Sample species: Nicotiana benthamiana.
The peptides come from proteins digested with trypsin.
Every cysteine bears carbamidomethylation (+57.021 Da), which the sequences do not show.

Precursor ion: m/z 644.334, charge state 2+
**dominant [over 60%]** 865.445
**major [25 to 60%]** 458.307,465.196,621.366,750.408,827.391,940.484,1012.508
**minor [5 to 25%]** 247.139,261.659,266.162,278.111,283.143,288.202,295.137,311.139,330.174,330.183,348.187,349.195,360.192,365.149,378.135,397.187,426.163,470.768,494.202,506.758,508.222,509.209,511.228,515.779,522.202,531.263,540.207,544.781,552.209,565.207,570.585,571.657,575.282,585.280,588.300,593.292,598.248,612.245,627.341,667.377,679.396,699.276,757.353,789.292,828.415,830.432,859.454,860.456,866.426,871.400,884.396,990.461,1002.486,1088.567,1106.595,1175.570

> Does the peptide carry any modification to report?
None.

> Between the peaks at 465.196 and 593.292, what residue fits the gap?
The gap is 128.096, which matches lysine (K), residue mass 128.095.

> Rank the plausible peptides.
ISFIAYKPEGY (99%)

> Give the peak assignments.
ion	m/z
b3-H2O	330.183
b3	348.187
y4	465.196
y5-H2O	575.282
y5	593.292
y7	827.391
y8	940.484
b10-H2O	1088.567
b10	1106.595

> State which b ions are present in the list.
b3 and b10.